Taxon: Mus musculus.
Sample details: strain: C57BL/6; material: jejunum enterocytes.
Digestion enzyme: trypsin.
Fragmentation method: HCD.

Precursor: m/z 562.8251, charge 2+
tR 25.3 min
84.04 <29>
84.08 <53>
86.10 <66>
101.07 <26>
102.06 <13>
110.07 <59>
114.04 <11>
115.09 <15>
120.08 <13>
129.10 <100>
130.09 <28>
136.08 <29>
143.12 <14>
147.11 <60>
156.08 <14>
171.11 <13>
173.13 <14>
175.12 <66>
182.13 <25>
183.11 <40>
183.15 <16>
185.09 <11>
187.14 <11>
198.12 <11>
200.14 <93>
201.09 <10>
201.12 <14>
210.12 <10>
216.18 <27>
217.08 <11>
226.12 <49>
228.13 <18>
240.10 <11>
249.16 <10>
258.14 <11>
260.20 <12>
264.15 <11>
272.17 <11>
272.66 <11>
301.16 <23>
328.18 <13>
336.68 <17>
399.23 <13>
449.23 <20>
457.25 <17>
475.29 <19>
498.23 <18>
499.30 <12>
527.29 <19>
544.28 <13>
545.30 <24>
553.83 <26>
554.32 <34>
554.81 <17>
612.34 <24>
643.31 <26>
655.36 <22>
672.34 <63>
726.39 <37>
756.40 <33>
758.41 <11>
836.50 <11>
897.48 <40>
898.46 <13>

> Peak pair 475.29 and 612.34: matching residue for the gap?
The gap is 137.05, which matches histidine (H), residue mass 137.06.

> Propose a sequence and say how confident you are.
QVATLHSQLK, 0.99

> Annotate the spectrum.
84.04 immonium Q-NH3
84.08 immonium K-NH3
86.10 immonium L/I
101.07 a1
110.07 immonium H
129.10 y1-H2O
130.09 y1-NH3
147.11 y1
200.14 a2
210.12 b2-H2O
228.13 b2
260.20 y2
475.29 y4
612.34 y5

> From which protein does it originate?
Protein KIBRA (Wwc1, Q5SXA9), residues 415 to 424.

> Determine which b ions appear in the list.
b2.

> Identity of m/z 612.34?
That peak, m/z 612.34, is y5: the last 5 residues (HSQLK), charge 1+.

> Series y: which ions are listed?
y1, y2, y4 and y5.